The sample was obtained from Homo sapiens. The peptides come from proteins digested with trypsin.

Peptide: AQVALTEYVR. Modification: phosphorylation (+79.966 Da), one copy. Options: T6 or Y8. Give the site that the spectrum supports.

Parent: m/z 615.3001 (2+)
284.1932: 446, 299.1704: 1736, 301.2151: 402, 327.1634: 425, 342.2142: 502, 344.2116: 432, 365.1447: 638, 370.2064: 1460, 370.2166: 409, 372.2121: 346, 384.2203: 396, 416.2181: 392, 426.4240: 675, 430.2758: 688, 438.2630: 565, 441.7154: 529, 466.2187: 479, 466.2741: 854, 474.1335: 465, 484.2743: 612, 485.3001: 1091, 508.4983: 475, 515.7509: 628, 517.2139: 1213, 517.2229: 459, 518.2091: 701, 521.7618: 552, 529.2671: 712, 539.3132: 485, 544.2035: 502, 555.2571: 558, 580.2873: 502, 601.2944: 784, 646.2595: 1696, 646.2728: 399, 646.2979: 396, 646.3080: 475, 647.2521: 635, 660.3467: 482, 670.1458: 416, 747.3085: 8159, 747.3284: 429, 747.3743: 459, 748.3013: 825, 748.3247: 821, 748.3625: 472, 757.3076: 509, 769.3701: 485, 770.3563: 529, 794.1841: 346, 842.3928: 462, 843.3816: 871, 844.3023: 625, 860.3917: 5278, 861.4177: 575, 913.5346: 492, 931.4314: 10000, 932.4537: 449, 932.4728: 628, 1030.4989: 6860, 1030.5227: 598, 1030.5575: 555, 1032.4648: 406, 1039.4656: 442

The ions y3 at 517.2139 and y4 at 646.2595 fit Y8 and not T6. Modified at Y8: AQVALTEY[Phospho]VR.

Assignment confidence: high
Ions assigned: y7 at 931.4314, y5 at 747.3085, y8 at 1030.4989, y6 at 860.3917, b3 at 299.1704, y4 at 646.2595, b4 at 370.2064, y3 at 517.2139, y8++ at 515.7509, a4 at 342.2142, y7++ at 466.2187, y6-H2O at 842.3928